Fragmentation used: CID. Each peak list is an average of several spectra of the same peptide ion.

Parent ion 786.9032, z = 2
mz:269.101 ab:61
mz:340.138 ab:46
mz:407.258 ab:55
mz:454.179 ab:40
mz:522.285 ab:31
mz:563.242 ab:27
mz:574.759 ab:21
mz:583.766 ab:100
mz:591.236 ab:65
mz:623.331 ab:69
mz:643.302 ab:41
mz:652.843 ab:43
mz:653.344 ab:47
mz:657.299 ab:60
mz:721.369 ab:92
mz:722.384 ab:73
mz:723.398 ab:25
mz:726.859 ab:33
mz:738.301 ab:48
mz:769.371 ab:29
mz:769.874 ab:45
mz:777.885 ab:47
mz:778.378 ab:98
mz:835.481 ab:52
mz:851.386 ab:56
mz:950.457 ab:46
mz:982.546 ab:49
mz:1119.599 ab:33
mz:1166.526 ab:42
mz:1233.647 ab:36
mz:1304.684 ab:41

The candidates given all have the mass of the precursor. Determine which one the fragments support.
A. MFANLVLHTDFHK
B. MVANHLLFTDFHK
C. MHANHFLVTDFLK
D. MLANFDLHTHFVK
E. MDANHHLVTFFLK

The answer is C.

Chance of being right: 99%
Peak assignments: b2 (269.101), b3 (340.138), y3 (407.258), b4 (454.179), y4 (522.285), a5 (563.242), b10-H2O²⁺ (574.759), b10²⁺ (583.766), b5 (591.236), y5 (623.331), y11²⁺ (652.843), y11²⁺ M+1 (653.344), b11²⁺ (657.299), y12²⁺ (721.369), b6 (738.301), prec-H2O²⁺ (777.885), prec-NH3²⁺ (778.378), y7 (835.481), b7 (851.386), b8 (950.457), y8 (982.546), y9 (1119.599), b10 (1166.526), y10 (1233.647), y11 (1304.684)